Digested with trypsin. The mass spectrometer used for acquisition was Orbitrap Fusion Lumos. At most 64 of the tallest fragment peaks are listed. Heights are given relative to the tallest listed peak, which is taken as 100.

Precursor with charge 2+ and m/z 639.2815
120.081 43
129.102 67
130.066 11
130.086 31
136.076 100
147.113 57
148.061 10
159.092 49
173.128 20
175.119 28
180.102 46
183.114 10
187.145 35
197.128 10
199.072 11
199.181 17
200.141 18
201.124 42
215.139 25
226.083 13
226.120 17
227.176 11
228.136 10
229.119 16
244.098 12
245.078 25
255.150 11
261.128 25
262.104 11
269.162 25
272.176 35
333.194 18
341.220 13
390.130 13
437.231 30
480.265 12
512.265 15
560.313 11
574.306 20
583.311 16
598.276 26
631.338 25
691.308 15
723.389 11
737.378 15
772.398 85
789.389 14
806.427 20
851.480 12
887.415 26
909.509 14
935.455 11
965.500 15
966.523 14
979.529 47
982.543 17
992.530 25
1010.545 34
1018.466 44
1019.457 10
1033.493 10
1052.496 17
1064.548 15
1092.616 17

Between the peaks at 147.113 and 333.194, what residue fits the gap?
The peaks are 186.081 apart, matching tryptophan (W) with residue mass 186.079.

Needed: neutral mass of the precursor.
1276.548 Da; that is (m/z − 1.00728) times 2.

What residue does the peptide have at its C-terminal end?
K, lysine.

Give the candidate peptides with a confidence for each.
DEYM[Oxidation]DKFWK (98%)

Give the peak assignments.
{"imm(Y)": 136.076, "y1-H2O": 129.102, "y1": 147.113, "imm(W)": 159.092, "imm(F)": 120.081, "y1-NH3": 130.086, "b2": 245.078, "y6-CH4SO": 806.427, "y2": 333.194, "b3-H2O": 390.130, "y3": 480.265, "y5": 723.389, "y7": 1033.493}

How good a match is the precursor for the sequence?
The mass error is +3.9 ppm, as the calculated m/z is 639.2790.

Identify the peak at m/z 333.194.
Identity of m/z 333.194: y2 - the last 2 residues (WK), charge 1+.

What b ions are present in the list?
b2.

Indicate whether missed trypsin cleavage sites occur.
Yes; the enzyme missed 1, after K6.